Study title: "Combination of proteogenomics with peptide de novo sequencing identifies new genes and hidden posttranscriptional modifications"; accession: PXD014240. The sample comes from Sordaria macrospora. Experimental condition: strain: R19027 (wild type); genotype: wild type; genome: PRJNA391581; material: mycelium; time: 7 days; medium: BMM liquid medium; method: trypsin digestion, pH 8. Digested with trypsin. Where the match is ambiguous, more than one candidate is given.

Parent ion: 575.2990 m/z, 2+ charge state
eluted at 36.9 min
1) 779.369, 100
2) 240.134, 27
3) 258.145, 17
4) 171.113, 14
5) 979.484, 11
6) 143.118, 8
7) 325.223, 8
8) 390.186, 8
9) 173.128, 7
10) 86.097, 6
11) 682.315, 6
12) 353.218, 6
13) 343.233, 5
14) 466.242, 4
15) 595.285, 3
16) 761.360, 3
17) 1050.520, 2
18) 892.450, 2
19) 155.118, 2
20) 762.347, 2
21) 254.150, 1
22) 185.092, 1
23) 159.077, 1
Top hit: VASIPSEFSGR (0.99)
Modified residues: none; Error: +0.7 ppm; Matched intensity: 91%; Backbone bonds with an ion: 7 of 10; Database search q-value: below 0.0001; Taxon: Sordaria macrospora; Precursor neutral mass: 1148.583 Da; Residues the ladder does not order: F8-R11
Marked peaks:
L/I immonium	86.097
a2	143.118
internal AS	159.077
b2	171.113
internal PS	185.092
b3-H2O	240.134
b3	258.145
b4-H2O	353.218
y7^2	390.186
y4	466.242
y5	595.285
y6	682.315
y7-H2O	761.360
y7-NH3	762.347
y7	779.369
y8	892.450
y9	979.484
y10	1050.520